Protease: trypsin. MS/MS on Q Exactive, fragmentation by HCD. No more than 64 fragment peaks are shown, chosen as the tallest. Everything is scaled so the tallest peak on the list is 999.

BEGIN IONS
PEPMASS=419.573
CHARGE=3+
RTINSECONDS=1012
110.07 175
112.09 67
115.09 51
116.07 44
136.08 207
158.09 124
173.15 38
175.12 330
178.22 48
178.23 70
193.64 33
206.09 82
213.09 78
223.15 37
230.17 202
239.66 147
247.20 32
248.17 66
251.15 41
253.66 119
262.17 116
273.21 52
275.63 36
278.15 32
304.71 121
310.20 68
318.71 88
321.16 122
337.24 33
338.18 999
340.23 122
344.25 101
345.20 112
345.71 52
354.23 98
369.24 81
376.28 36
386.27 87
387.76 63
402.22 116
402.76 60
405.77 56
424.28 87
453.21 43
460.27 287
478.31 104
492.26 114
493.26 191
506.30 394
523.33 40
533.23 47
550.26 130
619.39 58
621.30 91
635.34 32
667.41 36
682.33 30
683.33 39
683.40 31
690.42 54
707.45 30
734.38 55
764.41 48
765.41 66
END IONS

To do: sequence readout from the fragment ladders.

The precursor ion (m/z 419.573, charge 3+) has a neutral mass of 1255.697 Da.

The y-ion series, read from the C-terminus, with a start of 19.018 (water plus a proton):
y1 175.12: +156.10 = R
y2 338.18: +163.06 = Y
y3 453.21: +115.03 = D
y4 550.26: +97.05 = P
y5 621.30: +71.04 = A
y6 734.38: +113.08 = L/I
Remainder from the last y ion to MH+: 522.32 = a gap consistent with H + R, after taking off the terminal +229.16

Take a proton (1.007) as the start and read the b series from the N-terminus:
b1 386.27: +385.26 = R with the terminal +229.16
b2 523.33: +137.06 = H
b4 707.45: +184.12 = a gap consistent with A + L/I

Answer: the peptide is (tmt)-RHLAPDYR, with calculated mass 1255.699 Da. The masses do not tell L from I, so that choice is not read from the ladders.

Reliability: very strong
Assignments: 175.12 -> y1; 338.18 -> y2; 453.21 -> y3; 550.26 -> y4; 275.63 -> y4^2; 621.30 -> y5; 734.38 -> y6; 386.27 -> b1; 193.64 -> b1^2; 523.33 -> b2; 262.17 -> b2^2; 318.71 -> b3^2; 707.45 -> b4; 354.23 -> b4^2; 402.76 -> b5^2; 460.27 -> b6^2; 158.09 -> y1-NH3; 321.16 -> y2-NH3; 533.23 -> y4-NH3; 506.30 -> b2-NH3; 253.66 -> b2-NH3^2; 619.39 -> b3-NH3; 310.20 -> b3-NH3^2; 690.42 -> b4-NH3; 345.71 -> b4-NH3^2; 213.09 -> internal PD; 223.15 -> internal HL-CO; 251.15 -> internal HL; 110.07 -> imm(H); 112.09 -> imm(R-NH3); 136.08 -> imm(Y); 230.17 -> tag ion